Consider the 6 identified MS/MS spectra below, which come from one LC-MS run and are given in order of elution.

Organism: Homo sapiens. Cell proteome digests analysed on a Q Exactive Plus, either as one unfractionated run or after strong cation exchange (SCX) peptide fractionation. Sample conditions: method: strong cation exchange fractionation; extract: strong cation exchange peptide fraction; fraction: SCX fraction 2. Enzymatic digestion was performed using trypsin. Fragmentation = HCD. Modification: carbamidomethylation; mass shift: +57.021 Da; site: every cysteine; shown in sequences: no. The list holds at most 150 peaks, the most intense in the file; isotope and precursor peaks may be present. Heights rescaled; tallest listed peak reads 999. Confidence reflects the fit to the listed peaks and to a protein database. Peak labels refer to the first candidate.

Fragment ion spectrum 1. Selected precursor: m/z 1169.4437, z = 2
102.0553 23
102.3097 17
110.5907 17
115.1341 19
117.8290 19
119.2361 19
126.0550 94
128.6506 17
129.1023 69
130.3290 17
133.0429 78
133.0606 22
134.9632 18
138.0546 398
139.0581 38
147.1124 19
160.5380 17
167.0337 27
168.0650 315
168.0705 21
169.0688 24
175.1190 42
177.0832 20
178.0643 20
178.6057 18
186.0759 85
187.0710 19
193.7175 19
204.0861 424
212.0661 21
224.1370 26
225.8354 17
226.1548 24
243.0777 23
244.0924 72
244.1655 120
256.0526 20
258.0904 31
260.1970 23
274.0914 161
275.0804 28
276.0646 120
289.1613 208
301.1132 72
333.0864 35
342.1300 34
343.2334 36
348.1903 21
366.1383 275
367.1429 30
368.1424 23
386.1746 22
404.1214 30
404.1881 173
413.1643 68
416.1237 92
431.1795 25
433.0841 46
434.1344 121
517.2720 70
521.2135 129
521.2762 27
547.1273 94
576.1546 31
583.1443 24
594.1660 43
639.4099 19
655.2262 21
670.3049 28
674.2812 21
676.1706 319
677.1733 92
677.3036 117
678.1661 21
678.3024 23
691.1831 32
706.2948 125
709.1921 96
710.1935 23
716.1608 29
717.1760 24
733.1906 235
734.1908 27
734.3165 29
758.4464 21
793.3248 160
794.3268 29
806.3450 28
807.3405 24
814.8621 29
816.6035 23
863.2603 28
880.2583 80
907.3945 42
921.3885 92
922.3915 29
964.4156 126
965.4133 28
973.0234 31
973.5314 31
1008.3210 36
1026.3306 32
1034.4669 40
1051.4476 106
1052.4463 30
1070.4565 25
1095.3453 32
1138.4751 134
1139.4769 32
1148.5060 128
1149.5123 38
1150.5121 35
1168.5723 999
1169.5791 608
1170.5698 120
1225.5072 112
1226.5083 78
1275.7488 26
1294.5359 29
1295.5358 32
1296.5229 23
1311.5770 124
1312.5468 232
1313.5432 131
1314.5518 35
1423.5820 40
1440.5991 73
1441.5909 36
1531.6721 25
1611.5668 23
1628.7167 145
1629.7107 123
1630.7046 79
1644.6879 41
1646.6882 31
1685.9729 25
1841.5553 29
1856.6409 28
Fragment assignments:
imm E 102.0553
a1 133.0429
y1 175.1190
y2 289.1613
NEG internal 301.1132
y3-H2O 386.1746
ECN internal 404.1214
y3 404.1881
y4 517.2720
b4-NH3 547.1273
b5-NH3 676.1706
b5-NH3+i 677.1733
y5 677.3036
y5+i 678.3024
b6-NH3 733.1906
b6-NH3+i 734.1908
y6 806.3450
b7-NH3 880.2583
y7 907.3945
y8 964.4156
y8+i 965.4133
b8-NH3 1008.3210
y9 1051.4476
y9+i 1052.4463
b9-NH3 1095.3453
y10 1138.4751
y10+i 1139.4769
y11 1225.5072
y11+i 1226.5083
y12-H2O 1294.5359
y12-H2O+i 1295.5358
y12 1312.5468
y12+i 1313.5432
y12+2i 1314.5518
y13-NH3 1423.5820
y13 1440.5991
y13+i 1441.5909
y15 1644.6879
Possible sequences:
#1 CECNEGFQSSSSGTECLDNR isolated at M+1 - 90%
Chemical formula: C88H137N29O40S3

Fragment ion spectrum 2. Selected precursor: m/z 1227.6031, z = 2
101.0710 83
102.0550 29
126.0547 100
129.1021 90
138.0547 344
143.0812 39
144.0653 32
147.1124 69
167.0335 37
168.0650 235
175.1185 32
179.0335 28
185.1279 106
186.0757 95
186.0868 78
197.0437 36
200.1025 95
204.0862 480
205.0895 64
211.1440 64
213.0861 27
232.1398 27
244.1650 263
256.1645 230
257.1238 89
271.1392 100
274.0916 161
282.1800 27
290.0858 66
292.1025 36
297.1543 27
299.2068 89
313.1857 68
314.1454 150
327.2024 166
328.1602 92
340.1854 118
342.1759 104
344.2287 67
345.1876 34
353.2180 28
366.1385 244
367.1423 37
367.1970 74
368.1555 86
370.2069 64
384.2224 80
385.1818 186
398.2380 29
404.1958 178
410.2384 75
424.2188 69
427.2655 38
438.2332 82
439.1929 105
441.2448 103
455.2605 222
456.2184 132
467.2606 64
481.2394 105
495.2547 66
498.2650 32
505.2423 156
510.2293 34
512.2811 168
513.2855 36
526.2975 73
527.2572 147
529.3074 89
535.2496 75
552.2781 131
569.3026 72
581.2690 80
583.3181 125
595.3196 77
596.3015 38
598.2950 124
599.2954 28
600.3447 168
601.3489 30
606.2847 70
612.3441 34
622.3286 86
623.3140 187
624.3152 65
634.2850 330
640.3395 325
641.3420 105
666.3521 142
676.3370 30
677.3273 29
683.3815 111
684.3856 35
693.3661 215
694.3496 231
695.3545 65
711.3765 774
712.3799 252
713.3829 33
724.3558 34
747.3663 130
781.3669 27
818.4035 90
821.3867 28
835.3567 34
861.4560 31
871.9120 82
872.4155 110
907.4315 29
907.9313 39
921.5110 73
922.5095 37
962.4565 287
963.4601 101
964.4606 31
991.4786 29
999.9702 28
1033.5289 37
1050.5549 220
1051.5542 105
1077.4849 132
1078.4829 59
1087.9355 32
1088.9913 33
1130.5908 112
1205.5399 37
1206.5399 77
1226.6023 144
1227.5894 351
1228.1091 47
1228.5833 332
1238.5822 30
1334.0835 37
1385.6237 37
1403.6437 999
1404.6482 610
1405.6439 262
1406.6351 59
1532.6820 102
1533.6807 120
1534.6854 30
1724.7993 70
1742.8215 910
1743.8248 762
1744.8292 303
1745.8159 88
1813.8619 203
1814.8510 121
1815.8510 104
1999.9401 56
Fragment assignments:
imm Q 101.0710
imm E 102.0550
y1-H2O 129.1021
AA internal 143.0812
y1 147.1124
b2 185.1279
QG internal 186.0868
AQ internal 200.1025
PL internal 211.1440
y2 244.1650
b3 256.1645
AQG internal 257.1238
AAQ internal 271.1392
APL internal 282.1800
QAP internal 297.1543
a4 299.2068
QGQ internal 314.1454
b4 327.2024
AAQG internal 328.1602
PLE internal 340.1854
AAAQ internal 342.1759
AQGQ internal 385.1818
y3 404.1958
QAPL internal 410.2384
a5 427.2655
b5-NH3 438.2332
b5 455.2605
b6-NH3 495.2547
y4 505.2423
b6 512.2811
b6+i 513.2855
a7 612.3441
b7-H2O 622.3286
b7-NH3 623.3140
b7-NH3+i 624.3152
y5 634.2850
b7 640.3395
b7+i 641.3420
a8 683.3815
a8+i 684.3856
b8-H2O 693.3661
b8-NH3 694.3496
b8-NH3+i 695.3545
b8 711.3765
b8+i 712.3799
b8+2i 713.3829
y6 747.3663
y7 818.4035
y16(2+) 871.9120
y16(2+)+i 872.4155
y17(2+) 907.4315
y17(2+)+i 907.9313
b10 921.5110
b10+i 922.5095
y9 962.4565
y9+i 963.4601
y9+2i 964.4606
y19(2+) 999.9702
b11-NH3 1033.5289
b11 1050.5549
b11+i 1051.5542
y10 1077.4849
y10+i 1078.4829
b12-NH3 1130.5908
y11 1205.5399
y11+i 1206.5399
y13-H2O 1385.6237
y13 1403.6437
y13+i 1404.6482
y13+2i 1405.6439
y13+3i 1406.6351
y14 1532.6820
y14+i 1533.6807
y14+2i 1534.6854
y16-H2O 1724.7993
y16 1742.8215
y16+i 1743.8248
y16+2i 1744.8292
y17 1813.8619
y17+i 1814.8510
y17+2i 1815.8510
Possible sequences:
#1 LAAAQGQAPLEPTQDGSAIETCPK isolated at M+1 - 90%
Chemical formula: C103H169N29O38S

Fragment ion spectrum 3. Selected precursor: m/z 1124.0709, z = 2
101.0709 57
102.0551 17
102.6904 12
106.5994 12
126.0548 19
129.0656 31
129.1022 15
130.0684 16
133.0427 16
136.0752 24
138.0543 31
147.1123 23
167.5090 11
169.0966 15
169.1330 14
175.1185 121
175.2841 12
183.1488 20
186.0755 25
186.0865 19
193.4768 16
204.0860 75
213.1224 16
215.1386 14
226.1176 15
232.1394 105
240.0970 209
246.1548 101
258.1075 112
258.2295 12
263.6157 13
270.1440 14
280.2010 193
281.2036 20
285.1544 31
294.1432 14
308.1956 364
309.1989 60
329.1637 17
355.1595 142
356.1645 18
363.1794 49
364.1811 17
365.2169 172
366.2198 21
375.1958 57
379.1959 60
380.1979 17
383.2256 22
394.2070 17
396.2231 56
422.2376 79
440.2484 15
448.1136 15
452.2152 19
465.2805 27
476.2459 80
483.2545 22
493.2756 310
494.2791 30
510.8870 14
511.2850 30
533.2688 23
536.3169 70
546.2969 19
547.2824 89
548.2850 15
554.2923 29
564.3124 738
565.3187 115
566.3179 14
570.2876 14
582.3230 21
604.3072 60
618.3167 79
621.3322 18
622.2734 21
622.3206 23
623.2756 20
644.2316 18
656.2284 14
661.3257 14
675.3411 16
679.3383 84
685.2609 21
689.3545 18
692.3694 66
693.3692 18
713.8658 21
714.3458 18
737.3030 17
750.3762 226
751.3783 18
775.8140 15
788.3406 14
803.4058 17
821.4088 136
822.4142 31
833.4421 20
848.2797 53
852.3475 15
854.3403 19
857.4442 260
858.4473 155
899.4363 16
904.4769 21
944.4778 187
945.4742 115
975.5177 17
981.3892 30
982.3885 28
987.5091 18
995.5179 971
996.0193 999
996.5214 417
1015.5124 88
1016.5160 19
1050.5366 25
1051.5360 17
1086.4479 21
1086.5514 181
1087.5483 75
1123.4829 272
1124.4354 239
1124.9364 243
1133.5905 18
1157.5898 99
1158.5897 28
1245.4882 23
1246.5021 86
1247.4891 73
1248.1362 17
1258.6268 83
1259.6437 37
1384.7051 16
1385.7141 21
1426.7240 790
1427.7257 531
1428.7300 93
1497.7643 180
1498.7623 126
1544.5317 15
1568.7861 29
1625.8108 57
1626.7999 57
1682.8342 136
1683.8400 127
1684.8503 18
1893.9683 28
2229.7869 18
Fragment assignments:
imm Q 101.0709
a1 102.0551
GA internal 129.0656
AP internal 169.0966
y1 175.1185
GGA internal 186.0865
QP internal 226.1176
b2-H2O 240.0970
y2 246.1548
b2 258.1075
PAT internal 270.1440
AAAA internal 285.1544
PPI internal 308.1956
PPI internal+i 309.1989
b3 355.1595
b3+i 356.1645
PPIG internal 365.2169
PPIG internal+i 366.2198
y3 375.1958
PIGGA internal 396.2231
PPIGG internal 422.2376
b4 452.2152
y4 476.2459
PATAAA internal 483.2545
PPIGGA internal 493.2756
PPIGGA internal+i 494.2791
y5 547.2824
y5+i 548.2850
y13-H2O(2+) 570.2876
b6-H2O 604.3072
y6 618.3167
b6 622.3206
b7-H2O 661.3257
b7 679.3383
y7 689.3545
y16(2+) 713.8658
b8 750.3762
b8+i 751.3783
b9-H2O 803.4058
b9 821.4088
b9+i 822.4142
y9 857.4442
y9+i 858.4473
y10 944.4778
y10+i 945.4742
y23(2+) 995.5179
y23(2+)+i 996.0193
y23(2+)+2i 996.5214
y11 1015.5124
y11+i 1016.5160
y24-H2O(2+) 1050.5366
y12 1086.5514
y12+i 1087.5483
y13 1157.5898
y13+i 1158.5897
y14 1258.6268
y16 1426.7240
y16+i 1427.7257
y16+2i 1428.7300
y17 1497.7643
y17+i 1498.7623
y18 1568.7861
y19 1625.8108
y20 1682.8342
y20+i 1683.8400
y20+2i 1684.8503
Possible sequences:
#1 [Acetyl]-SQPPIGGAAPATAAASPAAAATEAR - 99%
Chemical formula: C95H155N29O34

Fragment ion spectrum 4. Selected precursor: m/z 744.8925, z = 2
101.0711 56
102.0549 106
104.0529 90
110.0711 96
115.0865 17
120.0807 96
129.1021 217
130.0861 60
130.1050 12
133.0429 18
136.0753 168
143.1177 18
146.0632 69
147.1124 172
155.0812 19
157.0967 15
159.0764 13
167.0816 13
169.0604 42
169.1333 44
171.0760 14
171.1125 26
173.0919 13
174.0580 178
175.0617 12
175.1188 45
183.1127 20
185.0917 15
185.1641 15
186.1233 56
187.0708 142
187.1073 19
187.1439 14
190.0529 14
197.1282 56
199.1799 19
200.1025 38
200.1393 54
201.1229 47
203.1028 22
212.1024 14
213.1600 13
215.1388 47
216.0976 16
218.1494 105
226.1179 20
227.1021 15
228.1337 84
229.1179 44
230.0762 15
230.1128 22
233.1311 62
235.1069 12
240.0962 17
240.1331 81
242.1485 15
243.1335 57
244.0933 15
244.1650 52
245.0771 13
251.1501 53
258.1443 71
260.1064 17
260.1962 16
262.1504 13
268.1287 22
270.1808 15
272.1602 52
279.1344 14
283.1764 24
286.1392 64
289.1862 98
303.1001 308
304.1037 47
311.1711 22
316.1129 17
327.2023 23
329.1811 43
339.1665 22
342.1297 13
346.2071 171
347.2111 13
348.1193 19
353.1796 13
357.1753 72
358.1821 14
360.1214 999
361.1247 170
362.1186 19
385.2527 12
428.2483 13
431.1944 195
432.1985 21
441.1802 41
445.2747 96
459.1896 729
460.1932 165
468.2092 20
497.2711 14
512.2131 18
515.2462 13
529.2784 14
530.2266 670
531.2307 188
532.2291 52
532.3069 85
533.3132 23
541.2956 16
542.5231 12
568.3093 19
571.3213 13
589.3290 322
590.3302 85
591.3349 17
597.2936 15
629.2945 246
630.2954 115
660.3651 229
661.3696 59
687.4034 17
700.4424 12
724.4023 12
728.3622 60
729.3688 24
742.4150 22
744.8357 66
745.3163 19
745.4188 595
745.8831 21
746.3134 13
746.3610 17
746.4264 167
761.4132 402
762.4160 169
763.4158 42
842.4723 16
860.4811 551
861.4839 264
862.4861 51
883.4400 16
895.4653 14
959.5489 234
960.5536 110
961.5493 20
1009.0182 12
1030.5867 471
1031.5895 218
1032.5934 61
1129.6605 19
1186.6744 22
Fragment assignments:
imm E 102.0549
imm M 104.0529
y1-H2O 129.1021
y1-NH3 130.0861
y1-H2O+i 130.1050
VA-CO internal 143.1177
a1 146.0632
y1 147.1124
TA-H2O internal 155.0812
GV internal 157.0967
EG-CO internal 159.0764
EG-H2O internal 169.0604
VA internal 171.1125
TA internal 173.0919
b1 174.0580
b1+i 175.0617
EG internal 187.0708
SV internal 187.1073
GAA internal 200.1025
y2-H2O 200.1393
y2-NH3 201.1229
TAG-H2O internal 212.1024
AGS internal 216.0976
y2 218.1494
GVA internal 228.1337
TAG internal 230.1128
EGV-H2O internal 268.1287
VAV internal 270.1808
y3-NH3 272.1602
EGV internal 286.1392
y3 289.1862
b2 303.1001
b2+i 304.1037
GVAV internal 327.2023
y4-NH3 329.1811
y4 346.2071
y4+i 347.2111
EGVA internal 357.1753
EGVA internal+i 358.1821
b3 360.1214
b3+i 361.1247
y5-NH3 428.2483
a4 431.1944
a4+i 432.1985
b4-H2O 441.1802
y5 445.2747
b4 459.1896
b4+i 460.1932
b5-H2O 512.2131
b5 530.2266
b5+i 531.2307
b5+2i 532.2291
y6 532.3069
y6+i 533.3132
y7-H2O 571.3213
y7 589.3290
y7+i 590.3302
y7+2i 591.3349
b6 629.2945
b6+i 630.2954
y8 660.3651
y8+i 661.3696
b7 728.3622
b7+i 729.3688
y9 761.4132
y9+i 762.4160
y9+2i 763.4158
y10-H2O 842.4723
y10 860.4811
y10+i 861.4839
y10+2i 862.4861
y11 959.5489
y11+i 960.5536
y11+2i 961.5493
y12 1030.5867
y12+i 1031.5895
y12+2i 1032.5934
y13 1129.6605
y14 1186.6744
Possible sequences:
#1 [Acetyl]-MEGVAVVTAGSVGAAK - 99%
Chemical formula: C63H109N17O22S

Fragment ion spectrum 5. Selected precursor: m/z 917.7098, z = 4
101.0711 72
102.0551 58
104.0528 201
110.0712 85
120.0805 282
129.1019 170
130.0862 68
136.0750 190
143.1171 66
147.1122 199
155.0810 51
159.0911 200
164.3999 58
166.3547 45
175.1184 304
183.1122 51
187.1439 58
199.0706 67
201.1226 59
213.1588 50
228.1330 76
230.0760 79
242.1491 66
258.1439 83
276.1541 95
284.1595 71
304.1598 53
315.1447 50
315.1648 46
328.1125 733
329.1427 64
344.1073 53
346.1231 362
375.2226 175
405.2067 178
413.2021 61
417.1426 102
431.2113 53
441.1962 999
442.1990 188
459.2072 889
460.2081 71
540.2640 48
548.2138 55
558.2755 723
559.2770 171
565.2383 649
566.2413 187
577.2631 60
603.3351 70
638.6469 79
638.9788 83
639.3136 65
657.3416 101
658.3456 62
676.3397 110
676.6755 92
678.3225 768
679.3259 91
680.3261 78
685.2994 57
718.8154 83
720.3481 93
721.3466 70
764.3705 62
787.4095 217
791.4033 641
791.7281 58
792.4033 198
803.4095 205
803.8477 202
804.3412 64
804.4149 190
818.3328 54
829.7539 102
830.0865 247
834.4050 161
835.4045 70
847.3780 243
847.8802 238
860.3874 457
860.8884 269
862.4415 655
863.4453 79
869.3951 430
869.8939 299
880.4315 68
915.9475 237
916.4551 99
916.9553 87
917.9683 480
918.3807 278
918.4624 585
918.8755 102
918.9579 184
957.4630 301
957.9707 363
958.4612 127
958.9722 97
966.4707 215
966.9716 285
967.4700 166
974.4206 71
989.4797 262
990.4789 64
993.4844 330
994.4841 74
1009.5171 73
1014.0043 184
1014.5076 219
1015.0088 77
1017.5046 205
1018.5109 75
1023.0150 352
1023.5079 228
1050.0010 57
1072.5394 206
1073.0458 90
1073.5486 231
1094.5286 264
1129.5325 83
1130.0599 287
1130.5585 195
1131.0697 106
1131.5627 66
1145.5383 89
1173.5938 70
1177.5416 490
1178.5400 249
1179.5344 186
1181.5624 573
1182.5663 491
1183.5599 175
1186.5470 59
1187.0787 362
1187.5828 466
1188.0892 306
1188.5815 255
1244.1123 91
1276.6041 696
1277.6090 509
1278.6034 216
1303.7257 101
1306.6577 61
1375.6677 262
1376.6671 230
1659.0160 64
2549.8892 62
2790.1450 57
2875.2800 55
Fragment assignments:
imm E 102.0551
imm M 104.0528
imm H 110.0712
y1 175.1184
a2 201.1226
GGL internal 228.1330
AIG internal 242.1491
y2 304.1598
NIS internal 315.1648
VDN internal 329.1427
y3 405.2067
y4-NH3 548.2138
y4 565.2383
y4+i 566.2413
y5 678.3225
y5+i 679.3259
y5+2i 680.3261
y6 791.4033
b23(3+) 791.7281
y6+i 792.4033
y7 862.4415
y7+i 863.4453
b17(2+) 880.4315
b18(2+) 915.9475
b18(2+)+i 916.4551
b18(2+)+2i 916.9553
b19-H2O(2+) 957.4630
b19-H2O(2+)+i 957.9707
b19(2+) 966.4707
b19(2+)+i 966.9716
b19(2+)+2i 967.4700
y8 993.4844
y8+i 994.4841
b20-H2O(2+) 1014.0043
b20-H2O(2+)+i 1014.5076
b20-H2O(2+)+2i 1015.0088
b20(2+) 1023.0150
b20(2+)+i 1023.5079
b21(2+) 1072.5394
b21(2+)+i 1073.0458
y9 1094.5286
b22(2+) 1130.0599
b22(2+)+i 1130.5585
b22(2+)+2i 1131.0697
b22(2+)+3i 1131.5627
y10 1181.5624
y10+i 1182.5663
y10+2i 1183.5599
b23(2+) 1187.0787
b23(2+)+i 1187.5828
b23(2+)+2i 1188.0892
b23(2+)+3i 1188.5815
b12-H2O 1276.6041
b12-H2O+i 1277.6090
b12-H2O+2i 1278.6034
Possible sequences:
#1 VEEEHTNAIGTLHGGLTATLVDNISTMALLCTER isolated at M+1 - 90%
Chemical formula: C154H256N44O55S2

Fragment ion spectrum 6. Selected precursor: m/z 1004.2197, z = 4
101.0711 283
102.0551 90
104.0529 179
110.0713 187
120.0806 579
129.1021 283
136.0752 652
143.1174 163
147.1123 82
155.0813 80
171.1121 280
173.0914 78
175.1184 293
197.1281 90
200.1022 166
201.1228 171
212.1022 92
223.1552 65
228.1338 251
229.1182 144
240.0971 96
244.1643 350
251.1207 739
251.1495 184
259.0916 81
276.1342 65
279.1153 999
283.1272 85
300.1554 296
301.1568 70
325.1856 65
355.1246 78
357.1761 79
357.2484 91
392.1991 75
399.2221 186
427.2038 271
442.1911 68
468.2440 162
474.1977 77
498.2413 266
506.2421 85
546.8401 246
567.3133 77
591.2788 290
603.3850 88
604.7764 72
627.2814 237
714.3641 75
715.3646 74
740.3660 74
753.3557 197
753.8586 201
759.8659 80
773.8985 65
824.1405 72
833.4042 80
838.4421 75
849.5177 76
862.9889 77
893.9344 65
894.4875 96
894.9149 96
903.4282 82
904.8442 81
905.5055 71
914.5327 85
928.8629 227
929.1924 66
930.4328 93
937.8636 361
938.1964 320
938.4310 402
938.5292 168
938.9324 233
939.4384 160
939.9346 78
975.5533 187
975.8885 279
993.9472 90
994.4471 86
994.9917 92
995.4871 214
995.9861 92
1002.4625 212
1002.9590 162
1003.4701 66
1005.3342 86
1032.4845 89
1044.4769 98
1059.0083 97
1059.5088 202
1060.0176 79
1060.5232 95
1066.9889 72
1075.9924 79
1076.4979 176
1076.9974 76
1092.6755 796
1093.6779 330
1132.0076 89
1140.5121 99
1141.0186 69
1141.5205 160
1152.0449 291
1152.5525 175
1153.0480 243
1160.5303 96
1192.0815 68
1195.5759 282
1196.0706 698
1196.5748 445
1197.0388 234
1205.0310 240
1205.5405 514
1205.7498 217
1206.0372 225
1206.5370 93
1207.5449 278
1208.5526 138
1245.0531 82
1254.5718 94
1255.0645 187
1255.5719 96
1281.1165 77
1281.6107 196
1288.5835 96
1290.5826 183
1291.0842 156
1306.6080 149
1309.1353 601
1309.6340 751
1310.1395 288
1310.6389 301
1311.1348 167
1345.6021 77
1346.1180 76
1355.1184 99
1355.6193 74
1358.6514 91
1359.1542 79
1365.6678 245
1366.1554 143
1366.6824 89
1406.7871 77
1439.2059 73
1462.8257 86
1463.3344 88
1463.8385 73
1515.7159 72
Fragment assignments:
imm Q 101.0711
imm E 102.0551
imm H 110.0713
imm F 120.0806
imm Y 136.0752
a2 143.1174
b2 171.1121
y1 175.1184
b3 300.1554
b3+i 301.1568
b4 399.2221
y3 427.2038
b5-H2O 468.2440
y4 498.2413
b6-H2O 567.3133
y5 627.2814
b7 714.3641
b7+i 715.3646
y6 740.3660
y14(2+) 894.9149
y7 903.4282
b9 930.4328
y15(2+) 938.4310
y15(2+)+i 938.9324
y15(2+)+2i 939.4384
y15(2+)+3i 939.9346
y16-NH3(2+) 993.9472
y16-NH3(2+)+i 994.4471
y16(2+) 1002.4625
y16(2+)+i 1002.9590
b10 1044.4769
y17-H2O(2+) 1066.9889
y17(2+) 1075.9924
y17(2+)+i 1076.4979
y17(2+)+2i 1076.9974
y18-NH3(2+) 1132.0076
y18(2+) 1140.5121
y18(2+)+i 1141.0186
y18(2+)+2i 1141.5205
y9 1160.5303
y19(2+) 1205.0310
y30(3+) 1205.5405
b11 1207.5449
b11+i 1208.5526
y20(2+) 1254.5718
y20(2+)+i 1255.0645
y20(2+)+2i 1255.5719
y10 1288.5835
b12 1306.6080
y22-NH3(2+) 1345.6021
y12 1515.7159
Possible sequences:
#1 LGEVSVESENYVQAVEEFQSCLNLQEQYLEAHDR isolated at M+1 - 90%
Chemical formula: C172H262N46O63S